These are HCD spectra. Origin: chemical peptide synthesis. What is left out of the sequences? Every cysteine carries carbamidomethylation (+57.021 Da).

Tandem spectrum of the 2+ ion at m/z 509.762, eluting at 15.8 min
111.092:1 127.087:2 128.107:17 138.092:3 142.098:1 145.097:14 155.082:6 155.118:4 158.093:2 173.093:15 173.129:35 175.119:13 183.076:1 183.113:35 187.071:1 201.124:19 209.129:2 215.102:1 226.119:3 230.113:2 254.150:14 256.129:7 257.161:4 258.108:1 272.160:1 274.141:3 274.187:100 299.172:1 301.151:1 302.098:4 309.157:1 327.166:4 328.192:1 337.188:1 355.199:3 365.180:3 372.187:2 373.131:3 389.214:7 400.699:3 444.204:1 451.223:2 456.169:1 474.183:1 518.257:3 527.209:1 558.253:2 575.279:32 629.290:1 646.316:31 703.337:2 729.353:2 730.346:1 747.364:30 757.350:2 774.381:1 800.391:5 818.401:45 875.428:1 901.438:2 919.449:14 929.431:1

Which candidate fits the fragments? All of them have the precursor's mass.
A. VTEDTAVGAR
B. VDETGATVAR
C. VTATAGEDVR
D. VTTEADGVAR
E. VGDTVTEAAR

Pick C, VTATAGEDVR. b and y ions with a match: 4 for A, 3 for B, 11 for C, 4 for D and 3 for E.

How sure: 99%
Interpreted peaks: 145.097: internal TA-CO; 155.082: internal TA-H2O; 158.093: y1-NH3; 173.093: internal TA; 173.129: a2; 175.119: y1; 183.113: b2-H2O; 187.071: internal GE; 201.124: b2; 215.102: internal DV; 230.113: internal TAG; 254.150: b3-H2O; 256.129: internal TAT-H2O; 257.161: y2-NH3; 258.108: internal AGE; 272.160: b3; 274.141: internal TAT; 274.187: y2; 301.151: internal ATAG; 302.098: internal GED; 355.199: b4-H2O; 365.180: y7-H2O++; 372.187: y3-NH3; 389.214: y3; 400.699: y8-H2O++; 451.223: y9-H2O++; 518.257: y4; 558.253: y5-NH3; 575.279: y5; 629.290: y6-NH3; 646.316: y6; 729.353: y7-H2O; 747.364: y7; 800.391: y8-H2O; 818.401: y8; 901.438: y9-H2O; 919.449: y9